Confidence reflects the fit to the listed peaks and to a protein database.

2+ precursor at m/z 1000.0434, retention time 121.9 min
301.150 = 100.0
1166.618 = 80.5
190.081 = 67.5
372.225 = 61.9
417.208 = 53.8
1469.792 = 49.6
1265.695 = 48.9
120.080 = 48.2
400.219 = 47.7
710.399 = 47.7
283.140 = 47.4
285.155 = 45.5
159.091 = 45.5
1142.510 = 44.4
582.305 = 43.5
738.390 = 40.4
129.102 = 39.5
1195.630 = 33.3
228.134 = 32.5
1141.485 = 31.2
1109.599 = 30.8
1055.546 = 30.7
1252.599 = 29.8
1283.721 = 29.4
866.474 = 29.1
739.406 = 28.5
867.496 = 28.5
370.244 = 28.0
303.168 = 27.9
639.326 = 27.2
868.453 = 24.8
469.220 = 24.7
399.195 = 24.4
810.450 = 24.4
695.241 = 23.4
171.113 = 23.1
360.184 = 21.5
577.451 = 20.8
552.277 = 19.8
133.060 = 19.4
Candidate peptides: {"VSNVKPGQWLGVFGIGGLGN": "99%"}
PTMs: none; Precursor mass error: +1.8 ppm; Matched intensity: 64%; Specificity: one end was not made by the enzyme; Order not fixed by the main ion series: V1-N3, K5-Q8, W9-L10, F13-G14
Labelled peaks:
133.060  y1
190.081  y2
303.168  y3
360.184  y4
417.208  y5
301.150  b3
400.219  b4
810.450  b8
1109.599  b10
1166.618  b11
1265.695  b12
1469.792  b14
285.155  y3-H2O
283.140  b3-H2O
372.225  a4
171.113  internal-LG
228.134  internal-GIG
469.220  internal-PGQW
582.305  internal-PGQWL
639.326  internal-PGQWLG
120.080  imm. F
159.091  imm. W

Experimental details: Material from Staphylococcus aureus was analysed. The study asks how Staphylococcus aureus maintains population fitness in stationary phase after growth with excess glucose, proposing that acetate-induced protein damage triggers ClpXP-dependent cell death by degrading antioxidant capacity. Proteomes of a clpP mutant and wild type were compared in stationary phase, with three biological replicates per group. Digestion was done with trypsin. The instrument was Orbitrap Fusion Lumos.